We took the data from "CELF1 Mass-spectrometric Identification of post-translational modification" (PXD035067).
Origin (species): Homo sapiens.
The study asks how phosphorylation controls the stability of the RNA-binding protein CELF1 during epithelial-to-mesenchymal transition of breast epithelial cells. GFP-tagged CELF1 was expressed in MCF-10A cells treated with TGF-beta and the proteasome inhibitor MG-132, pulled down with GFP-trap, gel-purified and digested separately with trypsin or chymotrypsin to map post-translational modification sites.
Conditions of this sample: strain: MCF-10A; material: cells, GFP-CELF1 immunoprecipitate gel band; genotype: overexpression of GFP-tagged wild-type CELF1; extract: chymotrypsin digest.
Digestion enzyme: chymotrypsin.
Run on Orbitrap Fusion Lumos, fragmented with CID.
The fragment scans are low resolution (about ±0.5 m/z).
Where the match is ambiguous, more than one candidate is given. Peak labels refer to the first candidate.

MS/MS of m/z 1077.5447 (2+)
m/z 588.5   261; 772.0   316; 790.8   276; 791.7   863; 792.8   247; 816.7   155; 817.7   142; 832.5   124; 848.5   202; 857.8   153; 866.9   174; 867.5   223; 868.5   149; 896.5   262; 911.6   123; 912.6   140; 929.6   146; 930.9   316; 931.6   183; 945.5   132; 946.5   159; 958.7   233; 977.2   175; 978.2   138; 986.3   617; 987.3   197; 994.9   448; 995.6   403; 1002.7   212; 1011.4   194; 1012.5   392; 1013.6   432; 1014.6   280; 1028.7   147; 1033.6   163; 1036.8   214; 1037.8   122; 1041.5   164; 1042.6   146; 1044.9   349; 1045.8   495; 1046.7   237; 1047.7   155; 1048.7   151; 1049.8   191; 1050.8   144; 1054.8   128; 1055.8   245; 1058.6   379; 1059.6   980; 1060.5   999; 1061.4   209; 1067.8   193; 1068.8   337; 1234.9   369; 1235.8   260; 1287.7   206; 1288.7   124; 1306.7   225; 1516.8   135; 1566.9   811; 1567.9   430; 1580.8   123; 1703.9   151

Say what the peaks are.
867.5 [y7]; 1306.7 [y11]; 1566.9 [y13]; 1703.9 [y14]; 958.7 [y16 2+]; 588.5 [b5]; 848.5 [b7]; 945.5 [b8]; 1287.7 [b11]; 1516.8 [b13]; 1028.7 [b9-H2O]; 1068.8 [p-H2O 2+]; 868.5 [y7 isotope]; 1288.7 [b11 isotope]; 1567.9 [y13 isotope]

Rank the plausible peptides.
  THVLHPYPTQITQSEKQF (confidence 98%)

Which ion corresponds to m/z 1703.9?
m/z 1703.9, ion y14, the last 14 residues (HPYPTQITQSEKQF), charge 1+.

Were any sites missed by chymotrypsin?
Count: 1. Location: after L4.